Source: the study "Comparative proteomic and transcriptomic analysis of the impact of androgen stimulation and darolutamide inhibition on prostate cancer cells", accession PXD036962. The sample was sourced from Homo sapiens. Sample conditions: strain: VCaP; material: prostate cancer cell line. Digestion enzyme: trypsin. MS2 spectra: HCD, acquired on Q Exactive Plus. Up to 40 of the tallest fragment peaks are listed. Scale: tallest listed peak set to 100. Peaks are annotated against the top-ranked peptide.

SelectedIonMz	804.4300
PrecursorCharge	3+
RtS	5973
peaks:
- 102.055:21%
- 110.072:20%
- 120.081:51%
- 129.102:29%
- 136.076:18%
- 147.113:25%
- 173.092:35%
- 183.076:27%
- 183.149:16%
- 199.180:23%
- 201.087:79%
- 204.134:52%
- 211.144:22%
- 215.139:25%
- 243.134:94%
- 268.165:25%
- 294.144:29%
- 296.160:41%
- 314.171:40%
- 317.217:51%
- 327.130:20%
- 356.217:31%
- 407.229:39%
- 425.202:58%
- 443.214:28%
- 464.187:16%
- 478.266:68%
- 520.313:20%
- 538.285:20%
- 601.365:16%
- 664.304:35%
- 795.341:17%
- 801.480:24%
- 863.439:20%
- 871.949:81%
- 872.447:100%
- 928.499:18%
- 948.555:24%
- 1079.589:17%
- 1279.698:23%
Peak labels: y1 at 147.113 | y2 at 204.134 | y3 at 317.217 | y6 at 601.365 | y8 at 801.480 | y9 at 948.555 | y10 at 1079.589 | y12 at 1279.698 | y16²⁺ at 871.949 | y17²⁺ at 928.499 | b2 at 201.087 | b3 at 314.171 | b4 at 443.214 | y1-H2O at 129.102 | b2-H2O at 183.076 | b3-H2O at 296.160 | b4-H2O at 425.202 | b5-H2O at 538.285 | b8-NH3 at 863.439 | a1 at 102.055 | a2 at 173.092 | int(IP-CO) at 183.149 | int(IP) at 211.144 | int(LE-CO) at 215.139 | int(LE) at 243.134 | int(PND) at 327.130 | int(LEL) at 356.217 | int(PNDH) at 464.187 | int(PNDHSL) at 664.304 | imm(H) at 110.072 | imm(F) at 120.081 | y16²⁺ iso1 at 872.447
Putative peptide: EALELIPNDHSLMFSLANVLGK [near certain]
Modified residues: none | Chemical formula: C108H175N27O33S | Theoretical neutral mass: 2410.2566 Da | Observed mass: 2410.268 Da | Residues whose order the peaks leave open: E1-A2, P7-H10, S11-L12, S15-L16, A17-V19